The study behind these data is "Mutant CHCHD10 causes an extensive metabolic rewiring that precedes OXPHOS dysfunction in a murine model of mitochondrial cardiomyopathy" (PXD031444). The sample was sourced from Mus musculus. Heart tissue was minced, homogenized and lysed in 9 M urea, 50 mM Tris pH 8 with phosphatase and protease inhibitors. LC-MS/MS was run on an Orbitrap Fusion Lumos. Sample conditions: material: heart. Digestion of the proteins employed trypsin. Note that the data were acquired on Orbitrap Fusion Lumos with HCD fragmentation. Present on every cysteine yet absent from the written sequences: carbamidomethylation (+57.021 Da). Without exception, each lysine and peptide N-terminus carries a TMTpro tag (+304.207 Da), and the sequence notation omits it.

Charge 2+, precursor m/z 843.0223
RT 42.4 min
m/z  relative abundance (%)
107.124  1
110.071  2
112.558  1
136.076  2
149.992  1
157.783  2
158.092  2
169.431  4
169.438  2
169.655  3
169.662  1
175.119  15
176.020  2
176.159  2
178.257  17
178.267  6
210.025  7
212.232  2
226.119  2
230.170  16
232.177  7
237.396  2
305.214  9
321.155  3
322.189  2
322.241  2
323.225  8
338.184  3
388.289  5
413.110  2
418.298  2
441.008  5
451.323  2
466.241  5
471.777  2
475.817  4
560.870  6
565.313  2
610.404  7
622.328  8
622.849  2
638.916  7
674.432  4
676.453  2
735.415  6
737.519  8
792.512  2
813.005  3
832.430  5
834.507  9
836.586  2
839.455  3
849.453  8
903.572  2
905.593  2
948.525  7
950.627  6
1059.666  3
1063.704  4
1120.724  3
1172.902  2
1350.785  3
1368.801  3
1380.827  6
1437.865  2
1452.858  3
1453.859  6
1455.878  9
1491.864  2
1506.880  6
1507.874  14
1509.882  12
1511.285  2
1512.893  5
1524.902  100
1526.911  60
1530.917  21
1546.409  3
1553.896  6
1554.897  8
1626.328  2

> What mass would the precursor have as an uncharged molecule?
Taking the proton mass 1.00728 off the m/z and then multiplying by 2 gives 1684.030 Da.

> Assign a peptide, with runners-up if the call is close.
KVNLGVGAYR (0.99)

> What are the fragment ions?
[(175.119, "y1"), (834.507, "precursor-NH3^2"), (305.214, "cleaved tag"), (737.519, "b1"), (622.328, "y6"), (849.453, "y8"), (948.525, "y9"), (638.916, "b7^2"), (610.404, "b6^2"), (560.870, "b5^2"), (950.627, "b3"), (735.415, "y7"), (466.241, "y4"), (832.430, "y8-NH3"), (674.432, "b8^2"), (1063.704, "b4"), (1120.724, "b5"), (321.155, "y2-NH3"), (338.184, "y2"), (836.586, "b2"), (136.076, "Y immonium"), (565.313, "y5"), (158.092, "y1-NH3")]

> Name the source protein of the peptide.
Aspartate aminotransferase, cytoplasmic (Got1, P05201), residues 33 to 42.

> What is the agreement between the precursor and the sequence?
Calc. m/z 843.0213, error +1.1 ppm.

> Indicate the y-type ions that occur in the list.
y1, y2, y4, y5, y6, y7, y8 and y9.